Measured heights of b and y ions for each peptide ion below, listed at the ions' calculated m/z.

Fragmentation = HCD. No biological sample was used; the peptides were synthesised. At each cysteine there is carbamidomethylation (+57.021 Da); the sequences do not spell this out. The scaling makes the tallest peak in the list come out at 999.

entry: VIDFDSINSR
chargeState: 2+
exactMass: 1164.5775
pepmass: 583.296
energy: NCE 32
mz: [175.119, 213.160, 262.151, 328.187, 376.194, 489.278, 576.310, 691.337, 838.405, 953.432, 1066.516]
height: [100, 130, 30, 90, 30, 40, 350, 260, 320, 999, 90]
ann: ["y1", "b2", "y2", "b3", "y3", "y4", "y5", "y6", "y7", "y8", "y9"]

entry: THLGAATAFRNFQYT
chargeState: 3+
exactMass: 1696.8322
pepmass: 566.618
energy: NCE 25
mz: [120.066, 239.114, 283.129, 326.674, 352.198, 362.193, 409.219, 480.257, 513.778, 551.294, 570.799, 644.333, 652.341, 708.363, 723.378, 789.894, 975.468]
height: [280, 270, 350, 20, 150, 20, 20, 50, 30, 70, 70, 180, 40, 999, 30, 210, 20]
ann: ["y1", "b2", "y2", "b7^2", "b3", "b8^2", "b4", "b5", "b10^2", "b6", "b11^2", "b12^2", "b7", "b13^2", "b8", "b14^2", "y7"]

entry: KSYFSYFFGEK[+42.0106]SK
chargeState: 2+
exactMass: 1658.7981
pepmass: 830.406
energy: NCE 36
mz: [147.113, 216.134, 234.145, 379.198, 404.250, 526.266, 533.293, 590.314, 613.298, 737.383, 757.354, 776.361, 884.451, 923.430, 1047.515, 1070.498, 1134.547, 1256.562, 1281.615, 1444.678, 1531.710]
height: [300, 350, 516, 166, 999, 150, 216, 932, 50, 915, 67, 50, 616, 83, 383, 50, 666, 67, 233, 133, 67]
ann: ["y1", "b2", "y2", "b3", "y3", "b4", "y4", "y5", "b5", "y6", "b12^2", "b6", "y7", "b7", "y8", "b8", "y9", "b10", "y10", "y11", "y12"]

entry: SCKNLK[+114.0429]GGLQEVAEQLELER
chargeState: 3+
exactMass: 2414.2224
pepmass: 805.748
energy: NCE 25
mz: [175.119, 248.070, 304.162, 376.165, 417.246, 423.219, 451.729, 458.740, 480.240, 490.208, 494.259, 536.782, 543.793, 546.288, 600.811, 603.292, 608.314, 659.372, 665.333, 672.344, 714.867, 728.886, 750.385, 785.907, 787.431, 814.907, 845.430, 878.936, 902.451, 906.976, 916.473, 935.478, 959.473, 963.518, 987.511, 999.999, 1020.540, 1056.541, 1072.557, 1084.587, 1086.579, 1121.063, 1200.615, 1215.622, 1329.658, 1343.680, 1428.726]
height: [80, 100, 80, 30, 130, 20, 10, 20, 20, 60, 20, 90, 40, 240, 290, 180, 40, 240, 509, 70, 659, 20, 390, 70, 320, 220, 260, 190, 60, 80, 549, 170, 40, 30, 999, 110, 80, 60, 150, 100, 380, 50, 40, 280, 30, 80, 20]
ann: ["y1", "b2", "y2", "b3", "y3", "b6^2", "b7^2", "y7^2", "b8^2", "b4", "y8^2", "b9^2", "y9^2", "y4", "b10^2", "b5", "y10^2", "y5", "b11^2", "y11^2", "b12^2", "y12^2", "b13^2", "y14^2", "y6", "b14^2", "b6", "b15^2", "b7", "y15^2", "y7", "b16^2", "b8", "y16^2", "y8", "b17^2", "y17^2", "b18^2", "b9", "y18^2", "y9", "b19^2", "b10", "y10", "b11", "y11", "b12"]

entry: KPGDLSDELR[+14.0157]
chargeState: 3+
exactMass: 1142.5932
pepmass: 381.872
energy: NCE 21
mz: [189.135, 199.605, 216.134, 226.155, 273.648, 283.176, 299.663, 302.219, 317.164, 357.177, 398.203, 421.698, 431.261, 508.256, 511.287, 546.288, 598.320, 633.320, 713.346, 842.389]
height: [130, 10, 10, 40, 120, 10, 120, 509, 130, 40, 490, 20, 569, 10, 869, 999, 200, 220, 180, 30]
ann: ["y1", "b4^2", "y3^2", "b2", "y4^2", "b3", "b6^2", "y2", "y5^2", "b7^2", "b4", "b8^2", "y3", "y9^2", "b5", "y4", "b6", "y5", "b7", "b8"]

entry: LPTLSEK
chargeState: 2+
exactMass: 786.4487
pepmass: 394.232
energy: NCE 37
mz: [147.113, 211.144, 276.155, 312.192, 337.690, 363.187, 476.271, 577.319, 674.372]
height: [549, 80, 300, 100, 250, 999, 430, 739, 230]
ann: ["y1", "b2", "y2", "b3", "y6^2", "y3", "y4", "y5", "y6"]

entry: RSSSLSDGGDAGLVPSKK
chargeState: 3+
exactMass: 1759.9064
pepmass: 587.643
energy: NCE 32
mz: [147.113, 230.150, 266.148, 275.208, 279.684, 309.664, 362.240, 364.737, 367.177, 395.688, 400.255, 418.204, 424.199, 457.769, 459.293, 481.712, 486.280, 514.790, 517.231, 531.289, 545.742, 558.361, 572.304, 602.284, 615.820, 618.321, 671.445, 728.466, 733.348, 790.369, 799.504, 847.390, 914.531, 962.417, 971.552, 1028.573, 1033.454, 1090.476, 1143.600, 1203.560, 1230.632, 1302.628]
height: [60, 20, 20, 60, 20, 40, 50, 70, 20, 80, 100, 140, 30, 40, 999, 90, 30, 50, 70, 330, 110, 320, 20, 20, 20, 210, 110, 460, 260, 90, 170, 120, 50, 380, 40, 50, 50, 310, 20, 120, 10, 30]
ann: ["y1", "y4^2", "b5^2", "y2", "y5^2", "b6^2", "y3", "y7^2", "b7^2", "b8^2", "y8^2", "b4", "b9^2", "y9^2", "y4", "b10^2", "y10^2", "y11^2", "b11^2", "b5", "b12^2", "y5", "y12^2", "b13^2", "y13^2", "b6", "y6", "y7", "b7", "b8", "y8", "b9", "y9", "b10", "y10", "y11", "b11", "b12", "y12", "b13", "y13", "b14"]

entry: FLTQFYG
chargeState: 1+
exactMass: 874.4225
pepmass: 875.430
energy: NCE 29
mz: [239.103, 261.160, 362.207, 386.171, 490.266, 637.334]
height: [210, 999, 340, 230, 400, 440]
ann: ["y2", "b2", "b3", "y3", "b4", "b5"]

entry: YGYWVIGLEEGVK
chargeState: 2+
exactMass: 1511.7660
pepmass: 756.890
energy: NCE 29
mz: [147.113, 221.092, 303.203, 384.155, 432.245, 561.288, 570.235, 669.303, 674.372, 731.393, 782.387, 839.409, 844.477, 943.546, 1129.625, 1292.688, 1349.710]
height: [40, 130, 90, 310, 90, 110, 220, 190, 80, 799, 40, 10, 999, 659, 430, 40, 90]
ann: ["y1", "b2", "y3", "b3", "y4", "y5", "b4", "b5", "y6", "y7", "b6", "b7", "y8", "y9", "y10", "y11", "y12"]

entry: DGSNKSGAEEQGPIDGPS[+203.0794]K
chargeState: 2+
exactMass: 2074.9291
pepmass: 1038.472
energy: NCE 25
mz: [502.226, 591.298, 717.316, 846.359, 973.484, 975.401, 980.958, 1103.460, 1230.585, 1370.618, 1485.645]
height: [80, 689, 70, 170, 90, 100, 500, 190, 90, 100, 999]
ann: ["b5", "y4", "b8", "b9", "y8", "b10", "y18^2", "b11", "y10", "b14", "b15"]

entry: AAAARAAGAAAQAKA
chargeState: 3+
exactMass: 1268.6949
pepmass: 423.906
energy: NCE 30
mz: [143.081, 214.119, 218.150, 289.187, 320.680, 356.198, 441.257, 488.283, 493.281, 512.294, 528.799, 564.318, 599.836, 640.353, 711.390, 981.522]
height: [599, 170, 310, 110, 70, 100, 60, 70, 230, 60, 599, 999, 240, 170, 240, 70]
ann: ["b2", "b3", "y2", "y3", "b8^2", "b9^2", "b5", "y5", "y11^2", "b6", "y12^2", "y13^2", "y14^2", "b8", "b9", "b12"]